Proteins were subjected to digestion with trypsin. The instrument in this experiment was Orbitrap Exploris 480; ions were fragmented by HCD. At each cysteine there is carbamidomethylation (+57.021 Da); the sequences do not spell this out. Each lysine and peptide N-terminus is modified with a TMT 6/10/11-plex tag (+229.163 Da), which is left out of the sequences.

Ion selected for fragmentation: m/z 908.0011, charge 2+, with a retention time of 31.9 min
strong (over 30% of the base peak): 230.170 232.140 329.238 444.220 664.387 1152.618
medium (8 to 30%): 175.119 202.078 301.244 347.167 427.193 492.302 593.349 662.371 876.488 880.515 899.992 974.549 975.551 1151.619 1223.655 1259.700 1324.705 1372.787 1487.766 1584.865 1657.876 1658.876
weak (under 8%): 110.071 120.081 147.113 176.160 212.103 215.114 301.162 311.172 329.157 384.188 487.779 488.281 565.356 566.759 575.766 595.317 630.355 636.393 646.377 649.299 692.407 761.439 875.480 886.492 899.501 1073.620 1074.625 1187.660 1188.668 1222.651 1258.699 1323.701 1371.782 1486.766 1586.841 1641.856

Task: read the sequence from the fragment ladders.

With a charge of 2+, the precursor at m/z 908.0011 amounts to 1813.988 Da as a neutral molecule.

We read the y series from the C-terminus, starting from water plus a proton (19.018):
y1 175.119: +156.101 = R
y2 232.140: +57.021 = G
y3 347.167: +115.027 = perhaps D
y4 444.220: +97.053 = P
y 1151.619: +707.399 = a gap, left open
y 1222.651: +71.032 = A
y 1323.701: +101.050 = T
y 1486.766: +163.065 = Y
Whole peptide (MH+) minus the last y ion: 328.23 = V with the terminal +229.16

b ions: N-terminus first, starting mass one proton (1.007):
b1 329.238: +328.231 = V with the terminal +229.16
b2 492.302: +163.064 = Y
b3 593.349: +101.047 = T
b4 664.387: +71.038 = A
b5 761.439: +97.052 = P
b6 875.480: +114.041 = N
b7 974.549: +99.069 = V
b8 1073.620: +99.071 = V
b9 1187.660: +114.040 = N
b10 1258.699: +71.039 = A
b11 1371.782: +113.083 = L/I

Partial sequence: VYTAPNVVNALP[115.027]GR. Read L as L or I.

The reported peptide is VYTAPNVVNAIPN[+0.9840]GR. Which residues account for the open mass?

115.027 = N[+0.9840] (calculated 115.027)
Whole peptide: calculated 1813.989 Da, measured 1813.988.

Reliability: very high
Peak identities: y1 = 175.119; PN internal = 212.103; y2-NH3 = 215.114; cleaved tag = 230.170; y2 = 232.140; a1 = 301.244; PNV internal = 311.172; y3-H2O = 329.157; b1 = 329.238; y3 = 347.167; TAPN internal = 384.188; y4-NH3 = 427.193; y4 = 444.220; b2 = 492.302; a3 = 565.356; b3 = 593.349; PNVVNA internal = 595.317; a4 = 636.393; b4-H2O = 646.377; b4 = 664.387; b5 = 761.439; b6 = 875.480; b6 isotope = 876.488; b7 = 974.549; b7 isotope = 975.551; b8 = 1073.620; y11 = 1151.619; b9 = 1187.660; y12 = 1222.651; b10 = 1258.699; y13 = 1323.701; b11 = 1371.782; y14 = 1486.766